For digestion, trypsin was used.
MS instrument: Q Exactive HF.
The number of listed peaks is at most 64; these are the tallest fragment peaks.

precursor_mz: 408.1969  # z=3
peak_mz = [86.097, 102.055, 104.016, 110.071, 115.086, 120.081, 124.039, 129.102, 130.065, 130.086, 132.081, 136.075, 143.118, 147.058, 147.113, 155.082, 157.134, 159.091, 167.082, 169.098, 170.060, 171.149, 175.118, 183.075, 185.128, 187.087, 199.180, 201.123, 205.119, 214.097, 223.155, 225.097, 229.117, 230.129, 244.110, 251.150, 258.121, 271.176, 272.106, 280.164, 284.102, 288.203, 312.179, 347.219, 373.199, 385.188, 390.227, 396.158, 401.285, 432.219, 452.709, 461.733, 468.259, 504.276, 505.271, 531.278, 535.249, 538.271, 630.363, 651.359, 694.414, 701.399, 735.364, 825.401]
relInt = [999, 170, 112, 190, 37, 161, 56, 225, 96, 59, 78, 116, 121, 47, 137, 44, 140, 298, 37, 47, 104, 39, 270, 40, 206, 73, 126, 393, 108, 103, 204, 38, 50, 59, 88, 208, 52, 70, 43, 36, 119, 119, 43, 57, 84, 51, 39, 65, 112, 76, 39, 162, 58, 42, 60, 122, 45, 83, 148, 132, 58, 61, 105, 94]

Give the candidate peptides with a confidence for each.
WNPC[+71.0371]LEPHR
Assignment confidence: confident
Next best: n/a

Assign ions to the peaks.
Imm-L/I 86.10; Imm-E 102.06; Imm-H 110.07; Imm-W 159.09; y1 175.12; y3 2+ 205.12; b2-NH3 284.10; y2 312.18; int PC[+71.0371]L 385.19; y7 2+ 461.73; y4 538.27; y5 651.36; y6 825.40

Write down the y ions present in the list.
y1, y2, y3, y4, y5, y6 and y7.